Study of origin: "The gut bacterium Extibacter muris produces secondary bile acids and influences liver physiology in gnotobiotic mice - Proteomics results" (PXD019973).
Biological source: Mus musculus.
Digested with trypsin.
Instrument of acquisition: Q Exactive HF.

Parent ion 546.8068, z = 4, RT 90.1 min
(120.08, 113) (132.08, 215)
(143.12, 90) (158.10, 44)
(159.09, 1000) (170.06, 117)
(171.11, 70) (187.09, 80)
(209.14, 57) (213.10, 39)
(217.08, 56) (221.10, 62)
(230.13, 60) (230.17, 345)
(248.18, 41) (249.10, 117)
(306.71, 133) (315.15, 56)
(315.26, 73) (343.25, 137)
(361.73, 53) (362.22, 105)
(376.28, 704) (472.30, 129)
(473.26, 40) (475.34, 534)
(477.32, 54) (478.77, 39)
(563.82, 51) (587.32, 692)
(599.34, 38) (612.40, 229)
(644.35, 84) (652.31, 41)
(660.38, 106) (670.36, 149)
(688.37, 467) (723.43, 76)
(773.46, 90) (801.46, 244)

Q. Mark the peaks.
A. imm(W) at 159.09, y1 at 376.28, b3 at 587.32, y2 at 475.34, b4 at 688.37, cleaved tag at 230.17, b5 at 801.46, y3 at 612.40, b4-H2O at 670.36, b1 at 343.25, y3++ at 306.71, b2 at 472.30, a4 at 660.38, y4-NH3++ at 362.22, a5 at 773.46, internal GL-CO at 143.12, y4-NH3 at 723.43, a1 at 315.26, internal GL at 171.11, internal DT at 217.08, internal WAG at 315.15, y8++ at 563.82, y6++ at 478.77, y9++ at 599.34

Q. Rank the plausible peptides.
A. [TMT6plex]-LEDTLWAGLTDQHVK[TMT6plex]
ID confidence: 0.99

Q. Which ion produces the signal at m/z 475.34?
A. m/z 475.34 is identified as y2, representing the last 2 residues (VK), charge 1+.

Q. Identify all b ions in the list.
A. b1, b2, b3, b4 and b5.

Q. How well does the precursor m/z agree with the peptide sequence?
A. theoretical_mz=546.8071; error=-0.5 ppm.

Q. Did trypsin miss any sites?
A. Zero missed sites.